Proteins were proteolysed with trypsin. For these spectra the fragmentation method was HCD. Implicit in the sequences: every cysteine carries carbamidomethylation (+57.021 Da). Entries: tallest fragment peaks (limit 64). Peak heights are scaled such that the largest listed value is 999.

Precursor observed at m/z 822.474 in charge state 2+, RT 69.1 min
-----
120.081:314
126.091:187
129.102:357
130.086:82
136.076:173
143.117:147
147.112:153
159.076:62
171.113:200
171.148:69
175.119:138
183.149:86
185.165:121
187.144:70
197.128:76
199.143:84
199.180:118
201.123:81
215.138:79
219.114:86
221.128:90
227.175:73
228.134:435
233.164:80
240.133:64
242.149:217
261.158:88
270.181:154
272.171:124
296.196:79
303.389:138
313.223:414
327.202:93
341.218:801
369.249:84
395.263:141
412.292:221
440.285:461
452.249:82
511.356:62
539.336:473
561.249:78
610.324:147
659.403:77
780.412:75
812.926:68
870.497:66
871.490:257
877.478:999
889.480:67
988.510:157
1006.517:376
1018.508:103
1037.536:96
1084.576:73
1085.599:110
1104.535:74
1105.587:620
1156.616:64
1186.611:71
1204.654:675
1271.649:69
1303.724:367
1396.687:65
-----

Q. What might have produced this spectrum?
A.
#1 VAGLVVVEPGISAASFK (firm)

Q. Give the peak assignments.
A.
120.081: F immonium
129.102: y1-H2O
130.086: y1-NH3
143.117: a2
147.112: y1
159.076: int. SA
171.113: b2
171.148: int. VV-CO
199.143: int. VV
201.123: int. IS
228.134: b3
242.149: int. AGL
270.181: int. GLV
313.223: a4
341.218: b4
369.249: int. GLVV
412.292: a5
440.285: b5
452.249: y4
610.324: y6
877.478: y9
988.510: y10-H2O
1006.517: y10
1105.587: y11
1204.654: y12
1303.724: y13

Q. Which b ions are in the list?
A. b2, b3, b4 and b5.

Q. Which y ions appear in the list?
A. y1, y4, y6, y9, y10, y11, y12 and y13.

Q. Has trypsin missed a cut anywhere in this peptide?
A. No missed sites.